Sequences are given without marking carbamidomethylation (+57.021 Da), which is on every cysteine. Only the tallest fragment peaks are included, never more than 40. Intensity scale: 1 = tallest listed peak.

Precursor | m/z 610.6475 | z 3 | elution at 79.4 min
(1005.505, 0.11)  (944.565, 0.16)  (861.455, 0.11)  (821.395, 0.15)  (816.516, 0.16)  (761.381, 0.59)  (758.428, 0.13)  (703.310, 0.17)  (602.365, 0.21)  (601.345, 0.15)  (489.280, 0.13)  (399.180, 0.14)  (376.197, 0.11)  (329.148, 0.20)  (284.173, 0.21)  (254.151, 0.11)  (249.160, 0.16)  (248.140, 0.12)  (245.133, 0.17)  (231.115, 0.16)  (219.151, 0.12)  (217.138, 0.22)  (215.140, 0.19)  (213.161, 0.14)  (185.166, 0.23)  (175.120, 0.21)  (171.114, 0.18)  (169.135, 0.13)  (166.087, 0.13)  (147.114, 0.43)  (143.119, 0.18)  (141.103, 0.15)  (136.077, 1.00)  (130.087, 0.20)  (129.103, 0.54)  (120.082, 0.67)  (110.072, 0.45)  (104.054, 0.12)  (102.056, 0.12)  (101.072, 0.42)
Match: NMKEEALQQFVDLHK 90%
Modifications: none | Chemical formula: C80H128N22O25S | Calculated monoisotopic mass: 1828.9142 Da | Explained intensity: 37% | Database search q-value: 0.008 | Source protein: Fma1p (FMA1, A0A1D8PDA4) | Position in protein: 196-210 | Species: Candida albicans | Observed mass: 1828.921 Da | Stretches of unproven order: N1-A6, L7-Q9, F10-L13
Fragment annotation: 120.082 = F immonium; 129.103 = y1-H2O; 110.072 = H immonium; 147.114 = y1; 101.072 = Q immonium; 284.173 = y2; 130.087 = y1-NH3; 703.310 = b6; 758.428 = y6; 102.056 = E immonium; 104.054 = M immonium

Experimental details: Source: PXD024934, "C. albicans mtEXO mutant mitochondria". The analysed material came from Candida albicans. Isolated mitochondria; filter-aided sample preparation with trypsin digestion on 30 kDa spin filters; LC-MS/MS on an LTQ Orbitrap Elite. Sample details: material: isolated mitochondria; extract: FASP trypsin digest. Protease for the digest: trypsin. The peptide ions were fragmented by HCD; the mass spectrometer was LTQ Orbitrap Elite.